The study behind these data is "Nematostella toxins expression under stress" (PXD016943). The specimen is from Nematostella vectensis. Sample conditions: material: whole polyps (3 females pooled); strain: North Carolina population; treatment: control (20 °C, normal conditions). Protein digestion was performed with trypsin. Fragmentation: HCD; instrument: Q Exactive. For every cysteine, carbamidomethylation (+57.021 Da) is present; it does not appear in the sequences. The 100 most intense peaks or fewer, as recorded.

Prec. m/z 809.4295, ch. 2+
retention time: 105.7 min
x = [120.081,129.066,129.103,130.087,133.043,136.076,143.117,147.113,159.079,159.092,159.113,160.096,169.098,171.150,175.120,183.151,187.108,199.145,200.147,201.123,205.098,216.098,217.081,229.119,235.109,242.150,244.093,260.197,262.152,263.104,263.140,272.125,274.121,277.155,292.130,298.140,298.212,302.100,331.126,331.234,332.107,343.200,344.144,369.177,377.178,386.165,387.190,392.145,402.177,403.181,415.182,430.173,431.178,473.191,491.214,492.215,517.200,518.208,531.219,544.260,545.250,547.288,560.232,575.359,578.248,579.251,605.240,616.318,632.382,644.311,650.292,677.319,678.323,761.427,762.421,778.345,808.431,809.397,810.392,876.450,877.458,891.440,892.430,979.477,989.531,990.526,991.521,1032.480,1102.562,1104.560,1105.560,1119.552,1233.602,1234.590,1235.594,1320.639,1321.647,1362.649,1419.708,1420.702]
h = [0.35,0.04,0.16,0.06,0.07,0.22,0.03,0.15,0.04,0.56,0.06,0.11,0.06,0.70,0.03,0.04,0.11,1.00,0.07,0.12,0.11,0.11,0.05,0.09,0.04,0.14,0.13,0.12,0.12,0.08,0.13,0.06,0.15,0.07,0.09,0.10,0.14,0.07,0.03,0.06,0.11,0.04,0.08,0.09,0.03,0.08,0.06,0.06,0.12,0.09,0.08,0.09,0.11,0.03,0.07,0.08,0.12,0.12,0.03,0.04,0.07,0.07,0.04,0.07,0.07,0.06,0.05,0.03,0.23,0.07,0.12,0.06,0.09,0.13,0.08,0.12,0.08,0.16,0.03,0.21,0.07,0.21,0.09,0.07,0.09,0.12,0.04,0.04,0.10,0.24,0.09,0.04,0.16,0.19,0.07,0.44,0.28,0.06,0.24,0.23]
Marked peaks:
mz,ion
120.081,imm F
129.103,y1-H2O+
130.087,y1-NH3+
147.113,y1+
159.113,int(VS-CO)
169.098,int(VS-H2O)
171.150,a2+
187.108,int(VS)
199.145,b2+
200.147,b2+ isotope
201.123,int(DL-CO)
217.081,int(SE)
229.119,int(DL)
260.197,y2+
298.212,b3+
302.100,int(DEG)
331.234,y3+
332.107,int(SED)
344.144,int(DLD)
415.182,int(LDEG)
431.178,int(VSED)
473.191,int(EDLD)
575.359,y5+
632.382,y6+
761.427,y7+
876.450,y8+
877.458,y8+ isotope
989.531,y9+
1104.560,y10+
1105.560,y10+ isotope
1233.602,y11+
1320.639,y12+
1321.647,y12+ isotope
1419.708,y13+
1420.702,y13+ isotope
Interpretation: VVVSEDLDEGPFAIK, probability 0.99
Mods: none
Precursor error: +9.1 ppm
Share of listed intensity explained: 52%
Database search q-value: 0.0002
Protein's organism: Nematostella vectensis
Observed mass: 1616.844 Da
Order not fixed by the main ion series: P11-F12